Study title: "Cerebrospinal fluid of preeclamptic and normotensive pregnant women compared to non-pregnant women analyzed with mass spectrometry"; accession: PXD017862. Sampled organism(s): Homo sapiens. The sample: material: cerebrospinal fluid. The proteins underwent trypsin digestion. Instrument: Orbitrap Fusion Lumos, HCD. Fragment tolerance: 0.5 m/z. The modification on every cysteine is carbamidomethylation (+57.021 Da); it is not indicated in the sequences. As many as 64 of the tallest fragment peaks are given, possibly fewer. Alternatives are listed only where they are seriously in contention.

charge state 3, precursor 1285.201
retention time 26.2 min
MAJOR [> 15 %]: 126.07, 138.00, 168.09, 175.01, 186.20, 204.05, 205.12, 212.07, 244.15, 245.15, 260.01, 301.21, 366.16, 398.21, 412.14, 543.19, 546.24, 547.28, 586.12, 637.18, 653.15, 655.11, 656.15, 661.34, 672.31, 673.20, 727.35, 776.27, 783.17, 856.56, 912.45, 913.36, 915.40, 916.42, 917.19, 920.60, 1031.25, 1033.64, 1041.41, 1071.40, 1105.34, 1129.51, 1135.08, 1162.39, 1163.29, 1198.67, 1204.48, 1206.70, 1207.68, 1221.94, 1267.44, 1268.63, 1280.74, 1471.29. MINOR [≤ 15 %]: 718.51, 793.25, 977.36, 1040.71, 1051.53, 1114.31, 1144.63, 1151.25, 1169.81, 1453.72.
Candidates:
1. DQGNQEQDPNISNGEEEEEKEPGEVGTHN(+0.98)DNQER with an M+1 precursor	low
2. DQGNQEQDPNISN(+0.98)GEEEEEKEPGEVGTHN(+0.98)DNQER	very low
3. DQGNQEQ(+0.98)DPNISNGEEEEEKEPGEVGTHN(+0.98)DNQER	very low
Measured neutral mass: 3852.581 Da (M+1 peak)
What each peak is (best match): y1 at 175.01, b2 at 244.15, b3 at 301.21, b4-NH3 at 398.21, b5 at 543.19, y4 at 546.24, y5 at 661.34, b6 at 672.31, y13^2 at 727.35, y6 at 776.27, b8 at 915.40, y16^2 at 920.60, y18-H2O^2 at 1040.71, y9 at 1071.40, y19^2 at 1114.31, b23-H2O^2 at 1268.63, y13 at 1453.72